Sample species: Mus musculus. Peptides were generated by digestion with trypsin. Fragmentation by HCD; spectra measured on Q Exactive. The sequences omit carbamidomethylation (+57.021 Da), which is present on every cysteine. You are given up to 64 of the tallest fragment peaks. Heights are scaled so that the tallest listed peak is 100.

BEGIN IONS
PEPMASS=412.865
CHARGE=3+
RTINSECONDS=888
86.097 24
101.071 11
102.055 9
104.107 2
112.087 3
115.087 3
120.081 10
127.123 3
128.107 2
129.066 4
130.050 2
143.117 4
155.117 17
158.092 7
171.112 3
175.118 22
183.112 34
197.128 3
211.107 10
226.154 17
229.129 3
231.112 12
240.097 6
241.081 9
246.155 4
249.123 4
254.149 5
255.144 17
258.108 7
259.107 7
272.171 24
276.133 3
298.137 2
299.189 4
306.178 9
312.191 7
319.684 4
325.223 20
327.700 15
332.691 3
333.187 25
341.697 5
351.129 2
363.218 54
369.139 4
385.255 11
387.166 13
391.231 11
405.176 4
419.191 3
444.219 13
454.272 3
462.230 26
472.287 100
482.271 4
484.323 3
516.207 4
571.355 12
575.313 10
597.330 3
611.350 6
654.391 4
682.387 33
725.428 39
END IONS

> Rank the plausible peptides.
  EFQEQLESAR, 0.98

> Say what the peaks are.
y1: 175.118
y2: 246.155
y3: 333.187
y4: 462.230
y5: 575.313
b3: 405.176
y1-NH3: 158.092
y2-NH3: 229.129
y4-H2O: 444.219
b2-H2O: 259.107
b3-H2O: 387.166
b4-H2O: 516.207
a1: 102.055
a2: 249.123
imm(L/I): 86.097
imm(Q): 101.071
imm(R-NH3): 112.087
imm(F): 120.081

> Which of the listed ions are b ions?
b3.